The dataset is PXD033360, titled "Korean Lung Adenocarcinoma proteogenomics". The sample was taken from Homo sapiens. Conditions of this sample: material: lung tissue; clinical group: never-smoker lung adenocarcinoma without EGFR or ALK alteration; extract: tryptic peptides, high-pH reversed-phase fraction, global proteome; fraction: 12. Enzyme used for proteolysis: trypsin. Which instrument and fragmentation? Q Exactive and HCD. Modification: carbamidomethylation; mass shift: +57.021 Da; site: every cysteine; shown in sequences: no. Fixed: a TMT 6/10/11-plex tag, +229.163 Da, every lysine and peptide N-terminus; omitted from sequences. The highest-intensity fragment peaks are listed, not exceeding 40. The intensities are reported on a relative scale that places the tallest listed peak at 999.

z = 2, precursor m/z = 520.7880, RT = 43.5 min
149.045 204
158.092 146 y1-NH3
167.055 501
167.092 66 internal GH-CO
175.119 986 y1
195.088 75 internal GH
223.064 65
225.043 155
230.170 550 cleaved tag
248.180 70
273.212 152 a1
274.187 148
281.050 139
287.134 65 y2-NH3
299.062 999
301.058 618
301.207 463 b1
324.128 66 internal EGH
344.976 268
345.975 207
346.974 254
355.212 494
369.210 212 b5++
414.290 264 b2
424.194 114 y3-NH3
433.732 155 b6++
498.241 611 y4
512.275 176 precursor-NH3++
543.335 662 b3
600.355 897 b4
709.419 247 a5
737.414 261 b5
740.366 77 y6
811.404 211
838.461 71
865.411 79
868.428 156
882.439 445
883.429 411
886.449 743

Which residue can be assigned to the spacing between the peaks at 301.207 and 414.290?
gap=113.083; residue=leucine or isoleucine (L/I); residue mass=113.084

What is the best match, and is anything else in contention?
ALEGHER
Match probability: 99%

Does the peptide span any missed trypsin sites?
Zero missed sites.

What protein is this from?
E3 ubiquitin-protein ligase synoviolin (SYVN1, Q86TM6), residues 491 to 497.

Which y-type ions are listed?
y1, y4 and y6.